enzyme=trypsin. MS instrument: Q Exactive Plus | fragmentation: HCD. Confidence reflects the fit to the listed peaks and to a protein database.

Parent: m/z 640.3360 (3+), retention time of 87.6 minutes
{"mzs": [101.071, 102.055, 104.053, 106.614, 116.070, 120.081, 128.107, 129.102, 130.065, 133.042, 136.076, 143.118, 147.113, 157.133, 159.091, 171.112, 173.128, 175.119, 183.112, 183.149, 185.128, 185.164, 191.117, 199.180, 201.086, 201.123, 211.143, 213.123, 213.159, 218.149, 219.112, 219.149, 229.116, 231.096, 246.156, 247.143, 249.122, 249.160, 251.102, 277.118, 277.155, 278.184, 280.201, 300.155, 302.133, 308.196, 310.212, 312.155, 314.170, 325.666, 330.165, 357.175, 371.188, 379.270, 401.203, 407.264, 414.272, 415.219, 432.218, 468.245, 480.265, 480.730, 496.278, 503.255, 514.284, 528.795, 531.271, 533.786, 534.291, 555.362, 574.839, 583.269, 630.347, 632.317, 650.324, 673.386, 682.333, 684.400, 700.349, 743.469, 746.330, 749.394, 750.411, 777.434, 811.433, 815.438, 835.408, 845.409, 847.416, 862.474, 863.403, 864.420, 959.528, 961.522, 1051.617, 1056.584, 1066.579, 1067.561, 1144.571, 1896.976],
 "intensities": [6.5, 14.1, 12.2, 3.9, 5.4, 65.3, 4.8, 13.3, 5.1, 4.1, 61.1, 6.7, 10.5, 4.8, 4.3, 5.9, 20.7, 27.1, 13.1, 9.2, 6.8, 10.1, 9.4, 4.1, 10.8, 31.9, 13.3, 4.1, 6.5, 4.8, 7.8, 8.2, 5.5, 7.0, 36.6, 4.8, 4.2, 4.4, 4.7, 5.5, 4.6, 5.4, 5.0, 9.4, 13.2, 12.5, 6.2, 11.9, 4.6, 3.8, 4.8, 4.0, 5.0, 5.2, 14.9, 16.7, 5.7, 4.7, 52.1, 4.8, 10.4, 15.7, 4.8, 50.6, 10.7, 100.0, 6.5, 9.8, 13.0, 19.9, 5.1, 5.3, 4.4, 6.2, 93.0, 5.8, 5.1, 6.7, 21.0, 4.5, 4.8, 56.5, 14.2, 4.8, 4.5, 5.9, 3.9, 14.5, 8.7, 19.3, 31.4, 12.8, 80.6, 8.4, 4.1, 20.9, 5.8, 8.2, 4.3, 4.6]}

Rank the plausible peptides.
VTEALADYPPLVFAGEAR, 99%

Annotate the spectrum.
102.055 (imm E), 120.081 (imm F), 136.076 (imm Y), 157.133 (internal AL-CO), 173.128 (a(2)), 175.119 (y(1)), 183.112 (b(2)-H2O), 183.149 (internal PL-CO), 185.128 (internal AL), 185.164 (internal LV-CO), 191.117 (internal FA-CO), 201.086 (internal EA), 201.123 (b(2)), 211.143 (internal PL), 213.159 (internal LV), 219.112 (internal FA), 219.149 (internal VF-CO), 231.096 (internal TE), 246.156 (y(2)), 247.143 (internal VF), 300.155 (internal LAD), 302.133 (internal TEA), 308.196 (internal PPL), 310.212 (internal PLV), 312.155 (b(3)-H2O), 314.170 (internal EAL), 325.666 (y(6)++), 330.165 (b(3)), 401.203 (b(4)), 407.264 (internal PPLV), 415.219 (internal TEAL), 432.218 (y(4)), 480.265 (y(9)++), 496.278 (b(5)-H2O), 503.255 (y(5)), 514.284 (b(5)), 528.795 (y(10)++), 632.317 (y(6)-H2O), 650.324 (y(6)), 682.333 (b(7)-H2O), 700.349 (b(7)), 749.394 (y(7)), 845.409 (b(8)-H2O), 862.474 (y(8)), 863.403 (b(8)), 959.528 (y(9)), 1056.584 (y(10))